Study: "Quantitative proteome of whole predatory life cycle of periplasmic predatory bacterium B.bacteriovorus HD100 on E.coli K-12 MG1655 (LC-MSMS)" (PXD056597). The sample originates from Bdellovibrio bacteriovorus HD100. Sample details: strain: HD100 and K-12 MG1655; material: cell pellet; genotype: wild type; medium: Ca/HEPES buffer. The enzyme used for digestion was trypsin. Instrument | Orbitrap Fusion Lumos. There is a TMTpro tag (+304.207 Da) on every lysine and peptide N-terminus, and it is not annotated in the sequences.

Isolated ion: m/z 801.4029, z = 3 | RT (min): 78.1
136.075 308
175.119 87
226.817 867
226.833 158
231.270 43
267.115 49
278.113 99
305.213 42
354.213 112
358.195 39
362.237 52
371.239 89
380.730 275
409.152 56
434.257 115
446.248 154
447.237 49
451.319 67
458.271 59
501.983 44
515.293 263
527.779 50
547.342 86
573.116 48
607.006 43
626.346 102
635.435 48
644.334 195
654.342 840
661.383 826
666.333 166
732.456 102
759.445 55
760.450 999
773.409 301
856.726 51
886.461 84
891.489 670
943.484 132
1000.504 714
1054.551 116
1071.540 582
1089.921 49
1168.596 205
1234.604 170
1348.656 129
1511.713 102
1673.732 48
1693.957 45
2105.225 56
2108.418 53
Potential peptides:
* ELNVMYNYAGGIEEGSPVR - confident
Chemical formula: C99[13C]7H165N25[15N]2O34S
Matched intensity: 63%
Cleavages seen: 16 of 18
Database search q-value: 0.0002
Protein's organism: Bdellovibrio bacteriovorus
Stretches of unproven order: I12-E13, P17-V18
Fragment annotation:
136.075 imm Y
175.119 y1
278.113 internal YN
305.213 tag ion
354.213 y3-NH3
371.239 y3
409.152 internal MYN
434.257 b1
458.271 y4
515.293 y5
547.342 b2
644.334 y6
661.383 b3
732.456 a4
760.450 b4
886.461 y8
891.489 b5
943.484 y9
1000.504 y10
1054.551 b6
1071.540 y11
1168.596 b7
1234.604 y12
1348.656 y13
1511.713 y14